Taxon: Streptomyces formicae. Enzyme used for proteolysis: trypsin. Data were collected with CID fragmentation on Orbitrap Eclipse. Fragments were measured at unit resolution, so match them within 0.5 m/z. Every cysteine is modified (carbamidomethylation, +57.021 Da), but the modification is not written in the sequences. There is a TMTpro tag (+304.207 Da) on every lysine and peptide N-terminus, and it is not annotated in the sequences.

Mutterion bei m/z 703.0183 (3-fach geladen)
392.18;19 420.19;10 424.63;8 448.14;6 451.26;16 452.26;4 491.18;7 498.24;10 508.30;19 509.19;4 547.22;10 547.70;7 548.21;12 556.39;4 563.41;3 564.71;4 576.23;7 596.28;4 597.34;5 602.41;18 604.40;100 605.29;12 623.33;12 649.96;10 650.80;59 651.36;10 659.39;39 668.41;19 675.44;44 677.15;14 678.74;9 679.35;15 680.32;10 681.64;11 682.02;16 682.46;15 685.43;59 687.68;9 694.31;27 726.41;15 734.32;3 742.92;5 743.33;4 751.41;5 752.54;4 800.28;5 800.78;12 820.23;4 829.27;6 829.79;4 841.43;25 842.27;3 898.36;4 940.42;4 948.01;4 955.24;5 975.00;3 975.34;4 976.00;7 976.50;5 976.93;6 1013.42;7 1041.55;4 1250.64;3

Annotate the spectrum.
451.26 y1, 508.30 y2, 623.33 y3, 751.41 y4, 898.36 y5, 1013.42 y6, 687.68 y9++, 596.28 b2, 424.63 b4++, 678.74 b8++, 742.92 b9++, 800.78 b10++, 498.24 b5++ or y6-H2O++, 452.26 y1 iso1, 509.19 y2 iso1

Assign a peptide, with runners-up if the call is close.
1. YQHDFVDM(+15.99)QDGK - very strong

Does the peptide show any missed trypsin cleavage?
None.